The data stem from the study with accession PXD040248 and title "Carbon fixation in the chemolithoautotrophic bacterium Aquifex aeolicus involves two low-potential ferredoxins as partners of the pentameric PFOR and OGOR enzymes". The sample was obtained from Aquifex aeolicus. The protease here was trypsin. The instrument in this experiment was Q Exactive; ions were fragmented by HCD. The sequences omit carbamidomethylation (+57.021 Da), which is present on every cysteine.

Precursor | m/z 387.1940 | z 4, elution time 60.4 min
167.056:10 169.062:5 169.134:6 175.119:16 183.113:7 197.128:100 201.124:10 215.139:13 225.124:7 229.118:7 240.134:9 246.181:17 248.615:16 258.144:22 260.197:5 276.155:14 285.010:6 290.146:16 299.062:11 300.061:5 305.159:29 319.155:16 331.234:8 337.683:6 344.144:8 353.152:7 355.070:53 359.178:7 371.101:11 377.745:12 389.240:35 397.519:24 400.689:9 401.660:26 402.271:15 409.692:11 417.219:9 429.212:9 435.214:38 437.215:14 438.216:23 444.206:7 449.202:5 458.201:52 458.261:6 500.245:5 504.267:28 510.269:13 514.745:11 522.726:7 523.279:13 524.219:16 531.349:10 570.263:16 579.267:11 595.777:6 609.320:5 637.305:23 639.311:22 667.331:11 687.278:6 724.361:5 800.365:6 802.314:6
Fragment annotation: a2+ = 215.139, b2-H2O+ = 225.124, y2-H2O+ = 258.144, y2+ = 276.155, y8+++ = 359.178, y3+ = 389.240, y9+++ = 397.519, y10+++ = 435.214, LDRD internal = 500.245, y4+ = 504.267, DRDH internal = 524.219, b9-H2O++ = 570.263, b9++ = 579.267, y9++ = 595.777, y5+ = 667.331, b6-H2O+ = 724.361
Likeliest peptide: EILDRDHYDLEK, high, 99%
Modified residues: none
Chemical formula: C67H104N18O24
Precursor error: -0.1 ppm
Share of listed intensity explained: 27%
Backbone bonds with an ion: 7 of 11
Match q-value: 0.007
Protein: Lon protease (lon, O66605)
Observed mass: 1544.747 Da